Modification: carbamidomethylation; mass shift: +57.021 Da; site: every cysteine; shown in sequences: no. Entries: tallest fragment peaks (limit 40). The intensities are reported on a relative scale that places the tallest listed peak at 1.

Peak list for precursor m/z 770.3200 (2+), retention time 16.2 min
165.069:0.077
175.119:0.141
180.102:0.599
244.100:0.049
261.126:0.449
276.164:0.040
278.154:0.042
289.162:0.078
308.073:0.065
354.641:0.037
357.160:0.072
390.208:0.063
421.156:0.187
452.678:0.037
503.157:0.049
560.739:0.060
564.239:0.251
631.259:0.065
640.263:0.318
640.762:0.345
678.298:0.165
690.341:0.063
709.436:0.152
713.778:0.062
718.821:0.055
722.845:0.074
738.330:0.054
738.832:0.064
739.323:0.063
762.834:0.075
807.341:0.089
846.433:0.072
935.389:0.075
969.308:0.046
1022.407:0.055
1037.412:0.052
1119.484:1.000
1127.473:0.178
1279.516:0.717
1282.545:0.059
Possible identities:
1. IM[+15.9949]CPSQECQTNR (prob. 99%)
Calculated mass: 1538.6276 Da | Precursor error: -1.4 ppm | Explained intensity: 62% | Bond coverage: 8 of 11 | From protein: DNA replication licensing factor MCM7 (MCM7, P33993) | Taxon: Homo sapiens | Residues the ladder does not order: P4-Q6, C8-Q9
Peak identities:
165.069:0.077 none
175.119:0.141 y1
180.102:0.599 none
244.100:0.049 none
261.126:0.449 b2
276.164:0.040 none
278.154:0.042 none
289.162:0.078 y2
308.073:0.065 internal M[+15.9949]C
354.641:0.037 none
357.160:0.072 b3-64
390.208:0.063 y3
421.156:0.187 b3
452.678:0.037 none
503.157:0.049 none
560.739:0.060 none
564.239:0.251 none
631.259:0.065 y10-18^2+
640.263:0.318 y10^2+
640.762:0.345 y10^2+ 13C
678.298:0.165 y5
690.341:0.063 none
709.436:0.152 none
713.778:0.062 y11^2+
718.821:0.055 none
722.845:0.074 none
738.330:0.054 none
738.832:0.064 none
739.323:0.063 none
762.834:0.075 none
807.341:0.089 y6
846.433:0.072 none
935.389:0.075 none
969.308:0.046 none
1022.407:0.055 none
1037.412:0.052 none
1119.484:1.000 y9
1127.473:0.178 none
1279.516:0.717 y10
1282.545:0.059 none

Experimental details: The sample originates from Homo sapiens. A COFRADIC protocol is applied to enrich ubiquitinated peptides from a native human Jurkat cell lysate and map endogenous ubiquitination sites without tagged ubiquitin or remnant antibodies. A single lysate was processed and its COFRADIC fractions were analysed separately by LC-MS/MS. Sample conditions: run type: fraction series; strain: Jurkat; material: cell lysate; extract: ubiquitinated peptides (COFRADIC enrichment); method: Q Exactive. Note that fragmentation was by HCD.